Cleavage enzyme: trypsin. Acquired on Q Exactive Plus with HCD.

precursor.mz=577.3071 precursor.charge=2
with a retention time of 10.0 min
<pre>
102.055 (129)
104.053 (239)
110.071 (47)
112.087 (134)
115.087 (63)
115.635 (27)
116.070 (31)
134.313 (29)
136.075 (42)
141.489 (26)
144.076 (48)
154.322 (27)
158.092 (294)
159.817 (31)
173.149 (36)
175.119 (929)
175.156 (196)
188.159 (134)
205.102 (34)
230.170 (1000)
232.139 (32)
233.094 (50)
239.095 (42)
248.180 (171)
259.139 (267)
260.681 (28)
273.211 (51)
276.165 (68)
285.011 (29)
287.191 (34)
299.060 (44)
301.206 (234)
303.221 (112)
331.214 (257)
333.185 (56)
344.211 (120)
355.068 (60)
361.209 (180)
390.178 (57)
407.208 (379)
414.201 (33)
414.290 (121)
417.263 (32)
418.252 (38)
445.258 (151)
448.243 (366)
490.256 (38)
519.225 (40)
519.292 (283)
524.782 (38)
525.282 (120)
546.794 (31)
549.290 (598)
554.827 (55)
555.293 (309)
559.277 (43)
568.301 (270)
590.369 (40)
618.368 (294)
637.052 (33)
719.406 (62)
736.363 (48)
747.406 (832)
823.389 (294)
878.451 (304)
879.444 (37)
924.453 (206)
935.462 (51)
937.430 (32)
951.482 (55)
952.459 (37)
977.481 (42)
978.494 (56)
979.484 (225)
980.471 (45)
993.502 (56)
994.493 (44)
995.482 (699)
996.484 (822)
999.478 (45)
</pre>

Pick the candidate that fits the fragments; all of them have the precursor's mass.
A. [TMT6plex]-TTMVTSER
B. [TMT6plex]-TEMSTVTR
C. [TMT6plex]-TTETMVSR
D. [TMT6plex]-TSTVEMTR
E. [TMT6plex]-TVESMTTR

Candidate D. b and y ion matches: 4 for A, 6 for B, 4 for C, 12 for D and 6 for E.

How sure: 99%
Identified fragments: y1 175.119; y2 276.165; y3 407.208; y6 736.363; y7 823.389; b1 331.214; b2 418.252; b3 519.292; b4 618.368; b5 747.406; b6 878.451; b7 979.484; y1-NH3 158.092; y2-NH3 259.139; y3-NH3 390.178; y4-NH3 519.225; a1 303.221; a4 590.369; a5 719.406; prec-H2O++ 568.301; internal-MT-CO 205.102; internal-MT 233.094; imm E 102.055; imm M 104.053; imm R-NH3 112.087; whole tag 230.170